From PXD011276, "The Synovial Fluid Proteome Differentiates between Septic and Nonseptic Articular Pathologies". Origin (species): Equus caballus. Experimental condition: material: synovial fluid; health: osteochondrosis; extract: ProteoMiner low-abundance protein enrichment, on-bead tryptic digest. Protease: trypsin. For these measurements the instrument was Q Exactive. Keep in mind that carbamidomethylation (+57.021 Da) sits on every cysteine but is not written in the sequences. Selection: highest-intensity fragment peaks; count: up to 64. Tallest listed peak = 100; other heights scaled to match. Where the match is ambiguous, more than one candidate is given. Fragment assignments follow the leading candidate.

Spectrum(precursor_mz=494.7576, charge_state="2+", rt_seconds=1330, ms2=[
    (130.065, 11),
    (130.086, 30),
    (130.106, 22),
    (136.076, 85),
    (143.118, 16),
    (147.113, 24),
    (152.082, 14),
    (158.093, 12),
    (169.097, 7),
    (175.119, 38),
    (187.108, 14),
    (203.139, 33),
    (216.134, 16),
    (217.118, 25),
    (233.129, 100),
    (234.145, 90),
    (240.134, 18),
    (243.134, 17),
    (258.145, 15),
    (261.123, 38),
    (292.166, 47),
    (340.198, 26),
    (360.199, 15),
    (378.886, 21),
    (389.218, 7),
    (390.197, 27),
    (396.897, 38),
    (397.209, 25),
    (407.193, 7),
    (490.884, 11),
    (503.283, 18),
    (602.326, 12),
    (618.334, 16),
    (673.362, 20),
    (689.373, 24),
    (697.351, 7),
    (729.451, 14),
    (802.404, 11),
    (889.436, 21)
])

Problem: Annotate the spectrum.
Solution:
158.093  y1-NH3
169.097  b2-H2O
175.119  y1
187.108  b2
360.199  y3
602.326  y5
673.362  y6
802.404  y7
889.436  y8

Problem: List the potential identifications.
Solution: VSEAELANR
Confidence: confident

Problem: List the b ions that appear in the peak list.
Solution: b2.